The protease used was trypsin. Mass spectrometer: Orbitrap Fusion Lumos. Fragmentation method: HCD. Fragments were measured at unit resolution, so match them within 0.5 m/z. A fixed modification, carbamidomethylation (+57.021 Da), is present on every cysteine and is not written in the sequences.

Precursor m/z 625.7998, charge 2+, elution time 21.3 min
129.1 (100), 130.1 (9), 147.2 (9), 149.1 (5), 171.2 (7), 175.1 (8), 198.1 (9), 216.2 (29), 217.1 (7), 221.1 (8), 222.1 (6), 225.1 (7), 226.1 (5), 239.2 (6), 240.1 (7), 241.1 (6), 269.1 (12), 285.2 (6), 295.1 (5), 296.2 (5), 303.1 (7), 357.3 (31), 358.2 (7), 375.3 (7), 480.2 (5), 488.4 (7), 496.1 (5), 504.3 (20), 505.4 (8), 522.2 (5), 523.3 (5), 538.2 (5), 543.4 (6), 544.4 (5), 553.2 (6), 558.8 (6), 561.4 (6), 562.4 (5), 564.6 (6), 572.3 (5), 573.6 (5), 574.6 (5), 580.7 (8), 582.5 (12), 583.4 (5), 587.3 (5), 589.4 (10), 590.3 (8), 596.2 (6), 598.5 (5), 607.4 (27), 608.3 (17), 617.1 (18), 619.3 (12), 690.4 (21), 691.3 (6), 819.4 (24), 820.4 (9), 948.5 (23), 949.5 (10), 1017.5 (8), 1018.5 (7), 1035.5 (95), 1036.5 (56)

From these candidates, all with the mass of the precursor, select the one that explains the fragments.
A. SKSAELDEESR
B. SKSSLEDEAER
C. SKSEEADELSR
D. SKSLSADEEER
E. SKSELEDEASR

The answer is C, SKSEEADELSR.

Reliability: confident, 99%
Fragment matches: 175.1 = y1; 198.1 = b2-H2O; 216.2 = b2; 285.2 = b3-H2O; 303.1 = b3; 357.3 = y3-H2O; 375.3 = y3; 504.3 = y4; 505.4 = y4 M+1; 543.4 = b5-H2O; 561.4 = b5; 582.5 = y10²⁺; 617.1 = parent-H2O²⁺; 619.3 = y5; 690.4 = y6; 691.3 = y6 M+1; 819.4 = y7; 820.4 = y7 M+1; 948.5 = y8; 949.5 = y8 M+1; 1017.5 = y9-H2O; 1035.5 = y9; 1036.5 = y9 M+1